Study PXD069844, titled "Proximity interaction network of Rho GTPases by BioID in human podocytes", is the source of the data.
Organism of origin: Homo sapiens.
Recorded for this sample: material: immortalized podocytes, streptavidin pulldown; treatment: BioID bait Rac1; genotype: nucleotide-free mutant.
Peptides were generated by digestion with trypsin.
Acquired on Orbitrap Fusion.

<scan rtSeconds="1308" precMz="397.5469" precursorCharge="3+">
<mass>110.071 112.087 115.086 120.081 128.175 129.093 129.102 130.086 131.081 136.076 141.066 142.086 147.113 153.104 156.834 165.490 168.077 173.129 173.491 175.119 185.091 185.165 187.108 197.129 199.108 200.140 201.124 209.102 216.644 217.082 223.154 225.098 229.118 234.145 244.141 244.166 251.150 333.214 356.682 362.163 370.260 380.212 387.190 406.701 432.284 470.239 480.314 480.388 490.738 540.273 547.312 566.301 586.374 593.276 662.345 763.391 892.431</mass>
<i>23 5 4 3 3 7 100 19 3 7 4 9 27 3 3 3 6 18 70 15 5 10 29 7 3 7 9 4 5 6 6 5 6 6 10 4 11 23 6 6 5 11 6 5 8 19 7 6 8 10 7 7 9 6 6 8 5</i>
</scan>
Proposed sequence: AKVETDDVK(+58.01)K, favoured, 75%
Observed mass: 1189.619 Da
Fragment ions: [(147.113, "y1"), (333.214, "y2"), (432.284, "y3"), (216.644, "y3^2"), (547.312, "y4"), (662.345, "y5"), (763.391, "y6"), (892.431, "y7"), (200.140, "b2"), (129.102, "y1-H2O"), (130.086, "y1-NH3")]